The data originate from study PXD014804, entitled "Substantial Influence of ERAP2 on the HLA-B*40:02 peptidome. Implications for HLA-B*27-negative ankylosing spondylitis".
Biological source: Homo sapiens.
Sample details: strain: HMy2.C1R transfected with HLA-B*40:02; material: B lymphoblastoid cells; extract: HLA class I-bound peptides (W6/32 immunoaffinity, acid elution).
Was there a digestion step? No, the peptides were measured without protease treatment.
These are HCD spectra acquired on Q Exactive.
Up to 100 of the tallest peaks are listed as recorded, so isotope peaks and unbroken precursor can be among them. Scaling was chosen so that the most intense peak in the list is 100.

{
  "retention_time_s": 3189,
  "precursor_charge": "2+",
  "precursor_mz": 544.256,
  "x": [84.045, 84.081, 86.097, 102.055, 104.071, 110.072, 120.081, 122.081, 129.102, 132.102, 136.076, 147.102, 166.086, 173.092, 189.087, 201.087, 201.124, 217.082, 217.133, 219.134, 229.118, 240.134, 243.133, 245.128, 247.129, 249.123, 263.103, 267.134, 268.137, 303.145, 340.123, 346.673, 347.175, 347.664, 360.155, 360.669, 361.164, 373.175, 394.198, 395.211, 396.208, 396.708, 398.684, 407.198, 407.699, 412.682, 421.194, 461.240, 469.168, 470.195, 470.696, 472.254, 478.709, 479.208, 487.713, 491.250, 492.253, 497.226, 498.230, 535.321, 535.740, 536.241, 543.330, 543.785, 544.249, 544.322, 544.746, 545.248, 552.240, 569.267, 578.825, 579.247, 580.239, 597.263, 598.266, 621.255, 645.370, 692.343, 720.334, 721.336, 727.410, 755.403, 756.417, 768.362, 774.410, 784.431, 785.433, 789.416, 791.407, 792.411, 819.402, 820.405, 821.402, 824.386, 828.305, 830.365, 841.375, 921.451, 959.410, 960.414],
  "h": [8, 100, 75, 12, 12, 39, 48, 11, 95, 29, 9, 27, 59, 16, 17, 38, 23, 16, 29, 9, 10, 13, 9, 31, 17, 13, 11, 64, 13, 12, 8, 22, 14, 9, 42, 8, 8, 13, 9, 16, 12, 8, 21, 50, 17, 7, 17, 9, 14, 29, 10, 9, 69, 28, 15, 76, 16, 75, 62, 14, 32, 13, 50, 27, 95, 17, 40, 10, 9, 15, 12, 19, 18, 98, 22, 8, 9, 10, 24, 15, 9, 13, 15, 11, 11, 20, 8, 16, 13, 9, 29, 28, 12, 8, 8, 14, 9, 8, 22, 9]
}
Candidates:
  KEDSHPFDL, 0.99
Chemical formula: C48H70N12O17; Theoretical neutral mass: 1086.4982 Da; Intensity explained: 40%; Backbone bonds with an ion: 7 of 8; From protein: Replication protein A 14 kDa subunit (RPA3, P35244); Protein positions: 88-96; Order not shown by the fragments: S4-H5
Fragment matches: 84.045 (imm E-H2O); 84.081 (imm K-NH3); 86.097 (imm L/I); 102.055 (imm E); 110.072 (imm H); 120.081 (imm F); 132.102 (y1); 229.118 (y2-H2O); 240.134 (b2-H2O); 247.129 (y2); 340.123 (int(DSH)); 347.664 (b6^2); 360.155 (int(PFD)); 373.175 (b3); 394.198 (y3); 412.682 (b7-NH3^2); 421.194 (b7^2); 469.168 (int(EDSH)); 470.195 (b8-NH3^2); 470.696 (b8-NH3^2 iso1); 478.709 (b8^2); 479.208 (b8^2 iso1); 491.250 (y4); 492.253 (y4 iso1); 535.740 (prec-NH3^2); 536.241 (prec-NH3^2 iso1); 569.267 (a5); 579.247 (b5-H2O); 580.239 (b5-NH3); 597.263 (b5); 598.266 (b5 iso1); 830.365 (y7); 841.375 (b7); 959.410 (y8); 960.414 (y8 iso1)